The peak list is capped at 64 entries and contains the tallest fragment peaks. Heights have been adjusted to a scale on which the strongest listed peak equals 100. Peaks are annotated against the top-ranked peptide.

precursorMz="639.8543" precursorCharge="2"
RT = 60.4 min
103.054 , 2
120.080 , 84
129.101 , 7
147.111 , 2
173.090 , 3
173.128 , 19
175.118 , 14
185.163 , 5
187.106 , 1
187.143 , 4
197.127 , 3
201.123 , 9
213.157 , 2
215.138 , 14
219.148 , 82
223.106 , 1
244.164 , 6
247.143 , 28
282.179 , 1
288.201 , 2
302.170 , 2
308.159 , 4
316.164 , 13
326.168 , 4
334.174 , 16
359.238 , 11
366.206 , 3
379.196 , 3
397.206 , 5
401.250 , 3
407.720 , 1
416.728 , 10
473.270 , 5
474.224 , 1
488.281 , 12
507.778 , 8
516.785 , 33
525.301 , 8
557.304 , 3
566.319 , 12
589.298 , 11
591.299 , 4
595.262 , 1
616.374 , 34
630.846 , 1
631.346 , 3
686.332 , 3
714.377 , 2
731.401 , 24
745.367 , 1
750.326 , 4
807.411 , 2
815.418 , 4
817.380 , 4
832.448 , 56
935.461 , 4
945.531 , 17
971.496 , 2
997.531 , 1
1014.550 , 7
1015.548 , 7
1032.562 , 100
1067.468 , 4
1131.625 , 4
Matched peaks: 175.118 -> y1 +R, 288.201 -> y2 +L, 359.238 -> y3 +A, 488.281 -> y4 +E, 616.374 -> y5 +K, 731.401 -> y6 +D, 366.206 -> y6^2, 832.448 -> y7 +T, 416.728 -> y7^2, 945.531 -> y8 +L, 473.270 -> y8^2, 1032.562 -> y9 +S, 516.785 -> y9^2, 1131.625 -> y10 +V, 566.319 -> y10^2, 247.143 -> b2 +FV, 334.174 -> b3 +S, 714.377 -> y6-17, 815.418 -> y7-17, 407.720 -> y7-18^2, 1014.550 -> y9-18, 507.778 -> y9-18^2, 316.164 -> b3-18, 219.148 -> a2, 630.846 -> parent-18^2, 173.128 -> internal SL-28, 187.106 -> internal VS, 187.143 -> internal LT-28, 197.127 -> internal LT-18, 201.123 -> internal SL, 215.138 -> internal LT, 302.170 -> internal SLT, 120.080 -> Imm-F, 1015.548 -> y9-18 isotope
Best candidate: FVSLTDKEALR
Certainty: almost certain, 99%
Modified residues: none
Molecular formula: C57H95N15O18
Error: -3.1 ppm
Backbone bonds with an ion: 10 of 10
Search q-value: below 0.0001
Residues whose order the peaks leave open: none

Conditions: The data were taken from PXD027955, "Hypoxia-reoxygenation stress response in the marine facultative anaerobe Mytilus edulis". The sample is from Mytilus edulis. Experimental condition: material: digestive gland mitochondria; extract: phosphoprotein enrichment; treatment: hypoxia-reoxygenation (10 min anoxia, 15 min reoxygenation). The protein sample was treated with trypsin for digestion. MS instrument: Q Exactive.